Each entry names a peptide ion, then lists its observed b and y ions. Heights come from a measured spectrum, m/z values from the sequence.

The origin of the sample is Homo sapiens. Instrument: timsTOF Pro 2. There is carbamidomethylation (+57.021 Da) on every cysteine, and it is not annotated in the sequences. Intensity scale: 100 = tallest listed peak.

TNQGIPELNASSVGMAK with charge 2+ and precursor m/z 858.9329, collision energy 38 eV
218.1499;45 y2
514.2620;100 b5
592.3123;47 y6
740.3574;40 b7
750.3815;29 y8
853.4414;53 b8
977.5084;35 y10
1125.5535;39 b11
1203.6038;42 y12
1311.6539;24 b13
1499.7158;29 b15

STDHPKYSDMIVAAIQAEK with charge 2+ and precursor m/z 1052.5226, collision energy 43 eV
441.1729;80 b4
475.2511;41 y4
538.2256;61 b5
659.3723;66 y6
666.3206;100 b6
916.4159;56 b8

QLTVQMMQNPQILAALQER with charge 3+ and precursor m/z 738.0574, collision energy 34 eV
242.1499;32 b2
304.1616;24 y2
343.1976;57 b3
432.2201;24 y3
442.2660;18 b4
545.3042;15 y4
569.8326;100 y10^2
570.3246;16 b5
616.3413;29 y5
626.8541;39 y11^2
687.3784;39 y6
690.8834;16 y12^2
701.3651;16 b6
756.4036;16 y13^2
800.4625;62 y7
832.4056;7 b7
885.9531;22 y15^2
913.5466;28 y8
935.4873;19 y16^2
960.4641;22 b8
986.0112;19 y17^2
1041.6051;14 y9
1074.5071;19 b9
1138.6578;23 y10
1252.7008;22 y11
1299.6184;4 b11
1511.7999;9 y13

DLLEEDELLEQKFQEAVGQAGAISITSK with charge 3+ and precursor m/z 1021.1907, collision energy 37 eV
335.1925;62 y3
488.2771;65 y10^2
535.3086;51 y5
648.3926;44 y6
666.3619;40 y14^2
715.3145;28 b6
719.4298;36 y7
776.4512;100 y8
801.8985;46 b13^2
803.9254;41 y16^2
844.3571;48 b7
847.4883;33 y9
930.4491;30 b15^2
957.4412;33 b8
965.9677;30 b16^2
975.5469;27 y10
996.5234;29 y19^2
1015.5018;18 b17^2
1032.5684;50 y11
1044.0126;45 b18^2
1053.0656;57 y20^2
1070.5251;50 b9
1108.0419;38 b19^2
1109.6075;28 y21^2
1131.6368;64 y12
1143.5604;48 b20^2
1199.5677;46 b10
1202.6740;24 y13
1207.5897;48 b22^2
1264.1317;51 b23^2
1296.1636;47 y24^2
1307.6478;82 b24^2
1331.7166;27 y14
1459.7751;21 y15

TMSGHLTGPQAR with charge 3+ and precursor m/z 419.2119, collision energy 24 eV
246.1561;41 y2
440.2434;39 y8^2
468.7541;40 y9^2
471.2674;55 y4
512.2701;76 y10^2
514.2078;26 b5
528.2889;53 y5
577.7904;100 y11^2
627.2919;29 b6
629.3365;46 y6
742.4206;38 y7
785.3610;29 b8
936.5010;23 y9

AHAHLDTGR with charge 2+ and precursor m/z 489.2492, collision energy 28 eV
280.1404;58 b3
333.1881;49 y3
448.2150;25 y4
530.2834;28 b5
561.2991;100 y5
645.3104;11 b6
698.3580;92 y6
769.3951;77 y7
803.3795;29 b8

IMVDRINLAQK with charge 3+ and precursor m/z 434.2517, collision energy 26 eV
275.1714;44 y2
479.2774;67 y8^2
528.8116;100 y9^2
573.3355;33 y5
594.3319;87 y10^2
615.3283;37 b5
842.4553;34 b7
957.5476;29 y8

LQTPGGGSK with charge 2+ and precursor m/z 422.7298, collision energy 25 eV
242.1499;14 b2
291.1663;3 y3
343.1976;18 b3
348.1878;10 y4
405.2092;12 y5
502.2620;82 y6
603.3097;100 y7
698.3468;4 b8
731.3682;13 y8

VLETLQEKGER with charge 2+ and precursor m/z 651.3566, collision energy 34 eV
213.1598;63 b2
304.1616;51 y2
342.2024;35 b3
361.1830;78 y3
443.2500;38 b4
489.2780;36 y4
556.3341;100 b5
618.3206;60 y5
684.3926;42 b6
746.3792;85 y6
813.4352;33 b7
859.4632;39 y7
960.5109;58 y8
998.5517;23 b9
1089.5535;44 y9
1127.5942;49 b10
1202.6376;10 y10

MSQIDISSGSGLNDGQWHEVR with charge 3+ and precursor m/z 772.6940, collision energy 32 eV
274.1874;19 y2
347.1384;18 b3
403.2299;17 y3
456.2278;13 y7^2
460.2224;17 b4
540.2889;12 y4
575.2494;18 b5
655.8154;24 y11^2
688.3334;16 b6
699.3315;49 y12^2
726.3682;21 y5
727.8422;40 y13^2
771.3582;24 y14^2
775.3655;39 b7
814.8742;100 y15^2
854.4268;22 y6
862.3975;19 b8
871.4163;27 y16^2
911.4482;13 y7
928.9297;43 y17^2
985.4717;47 y18^2
1049.5011;27 y19^2
1071.4814;12 b20^2
1093.0171;24 y20^2
1140.5181;21 y9
1310.6237;10 y11